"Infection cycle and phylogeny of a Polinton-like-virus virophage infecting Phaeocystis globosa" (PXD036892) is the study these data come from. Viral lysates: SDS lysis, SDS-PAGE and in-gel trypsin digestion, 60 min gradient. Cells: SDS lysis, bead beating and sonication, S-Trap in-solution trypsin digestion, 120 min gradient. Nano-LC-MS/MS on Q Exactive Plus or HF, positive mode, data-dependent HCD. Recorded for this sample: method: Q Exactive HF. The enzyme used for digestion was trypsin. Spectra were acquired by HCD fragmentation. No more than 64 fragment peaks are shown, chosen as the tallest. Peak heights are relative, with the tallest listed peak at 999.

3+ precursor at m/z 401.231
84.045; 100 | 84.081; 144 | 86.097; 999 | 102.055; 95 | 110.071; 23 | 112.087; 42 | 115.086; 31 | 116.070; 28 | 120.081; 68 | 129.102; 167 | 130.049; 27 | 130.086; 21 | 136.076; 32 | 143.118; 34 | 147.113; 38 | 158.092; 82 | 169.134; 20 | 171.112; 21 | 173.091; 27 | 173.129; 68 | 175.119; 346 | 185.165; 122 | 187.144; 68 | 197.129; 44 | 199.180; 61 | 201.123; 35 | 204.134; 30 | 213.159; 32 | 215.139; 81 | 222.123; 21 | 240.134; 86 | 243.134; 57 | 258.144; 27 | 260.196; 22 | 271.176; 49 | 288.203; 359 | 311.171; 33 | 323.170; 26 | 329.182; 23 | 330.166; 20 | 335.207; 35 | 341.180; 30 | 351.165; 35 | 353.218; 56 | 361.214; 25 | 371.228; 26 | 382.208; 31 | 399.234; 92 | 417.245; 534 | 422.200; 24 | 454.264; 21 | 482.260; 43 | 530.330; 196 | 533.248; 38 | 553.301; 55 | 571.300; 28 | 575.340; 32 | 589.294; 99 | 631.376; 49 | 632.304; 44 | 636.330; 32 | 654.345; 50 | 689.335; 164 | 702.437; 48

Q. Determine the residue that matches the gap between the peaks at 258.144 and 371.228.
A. The match is leucine or isoleucine (L/I): gap 113.084, residue mass 113.084.

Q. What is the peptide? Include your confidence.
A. EKIEATIELR
Reliability: very strong

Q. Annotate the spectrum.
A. 84.045 (imm E-H2O) | 84.081 (imm K-NH3) | 86.097 (imm L/I) | 102.055 (a1) | 112.087 (imm R-NH3) | 158.092 (y1-NH3) | 173.091 (AT internal) | 175.119 (y1) | 187.144 (TI-CO internal) | 197.129 (TI-H2O internal) | 215.139 (TI internal) | 240.134 (b2-H2O) | 243.134 (IE internal) | 258.144 (b2) | 271.176 (y2-NH3) | 288.203 (y2) | 353.218 (b3-H2O) | 371.228 (b3) | 399.234 (y3-H2O) | 417.245 (y3) | 482.260 (b4-H2O) | 530.330 (y4) | 553.301 (b5-H2O) | 631.376 (y5) | 654.345 (b6-H2O)

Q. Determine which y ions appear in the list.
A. y1, y2, y3, y4 and y5.

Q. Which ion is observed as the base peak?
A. Peak m/z 86.097 -> imm L/I: the immonium ion of leucine or isoleucine.